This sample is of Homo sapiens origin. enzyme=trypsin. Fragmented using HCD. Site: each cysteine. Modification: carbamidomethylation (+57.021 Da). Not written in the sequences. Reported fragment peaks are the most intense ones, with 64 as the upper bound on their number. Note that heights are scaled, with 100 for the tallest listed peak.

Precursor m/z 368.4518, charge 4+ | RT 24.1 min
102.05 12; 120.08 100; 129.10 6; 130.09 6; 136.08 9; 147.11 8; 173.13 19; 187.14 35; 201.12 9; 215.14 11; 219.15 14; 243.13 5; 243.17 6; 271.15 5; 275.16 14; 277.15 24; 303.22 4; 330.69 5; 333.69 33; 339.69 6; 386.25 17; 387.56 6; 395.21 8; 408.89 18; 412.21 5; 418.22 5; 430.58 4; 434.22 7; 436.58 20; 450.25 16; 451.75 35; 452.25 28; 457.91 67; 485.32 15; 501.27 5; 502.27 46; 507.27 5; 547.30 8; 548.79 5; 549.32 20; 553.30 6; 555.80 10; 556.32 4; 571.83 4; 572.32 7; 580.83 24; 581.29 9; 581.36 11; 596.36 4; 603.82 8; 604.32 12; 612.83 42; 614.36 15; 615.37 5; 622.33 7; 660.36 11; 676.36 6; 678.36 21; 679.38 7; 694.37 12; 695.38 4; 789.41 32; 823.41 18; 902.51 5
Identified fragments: 102.05 (imm E), 120.08 (imm F), 129.10 (y1-H2O+), 130.09 (y1-NH3+), 136.08 (imm Y), 147.11 (y1+), 215.14 (LE-CO internal), 219.15 (a2+), 243.13 (LE internal), 271.15 (NR internal), 275.16 (y4++), 303.22 (y2+), 339.69 (y5++), 386.25 (y3-CH4SO+), 408.89 (y9+++), 450.25 (y3+), 457.91 (y10+++), 485.32 (y4-CH4SO+), 502.27 (b8-H2O++), 547.30 (y8-NH3++), 549.32 (y4+), 555.80 (y8++), 580.83 (y9-CH4SO++), 603.82 (y9-H2O++), 604.32 (y9-NH3++), 612.83 (y9++), 614.36 (y5-CH4SO+), 678.36 (y5+)
Rank 1: VFNRYLEVM(+15.99)RK
Confidence: very strong
Formula: C66H107N19O17S | Monoisotopic mass: 1469.7813 Da | Bonds covered: 8 of 10 | Source protein: Serine/threonine-protein phosphatase 2A activator (PTPA, Q15257) | Species: Homo sapiens | Measured neutral mass: 1469.778 Da | Order taken from the database: R4-L6